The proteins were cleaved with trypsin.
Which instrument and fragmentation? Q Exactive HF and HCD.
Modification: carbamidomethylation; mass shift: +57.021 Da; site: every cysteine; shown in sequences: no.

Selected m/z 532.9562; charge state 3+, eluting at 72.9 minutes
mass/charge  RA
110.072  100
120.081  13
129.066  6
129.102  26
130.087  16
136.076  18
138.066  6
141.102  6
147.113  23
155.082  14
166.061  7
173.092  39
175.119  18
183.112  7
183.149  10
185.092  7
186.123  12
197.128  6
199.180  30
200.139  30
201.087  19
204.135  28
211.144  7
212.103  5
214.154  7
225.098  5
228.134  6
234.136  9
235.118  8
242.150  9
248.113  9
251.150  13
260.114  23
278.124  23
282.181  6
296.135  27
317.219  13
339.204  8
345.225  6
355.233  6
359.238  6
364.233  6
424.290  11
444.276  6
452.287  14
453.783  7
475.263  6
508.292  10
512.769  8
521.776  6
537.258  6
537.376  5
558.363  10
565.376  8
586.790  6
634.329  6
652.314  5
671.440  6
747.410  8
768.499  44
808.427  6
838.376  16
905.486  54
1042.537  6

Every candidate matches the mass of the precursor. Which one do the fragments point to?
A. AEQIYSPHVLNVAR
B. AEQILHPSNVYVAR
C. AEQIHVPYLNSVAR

Answer: B
Series b and y, matched ions: 3 for A, 8 for B and 3 for C.

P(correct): 99%
Matched peaks: 175.119 is y1; 345.225 is y3; 508.292 is y4; 808.427 is y7; 905.486 is y8; 1042.537 is y9; 521.776 is y9 2+; 201.087 is b2; 512.769 is y9-H2O 2+; 173.092 is a2; 355.233 is internal-QIL; 364.233 is internal-ILH; 110.072 is immonium H; 136.076 is immonium Y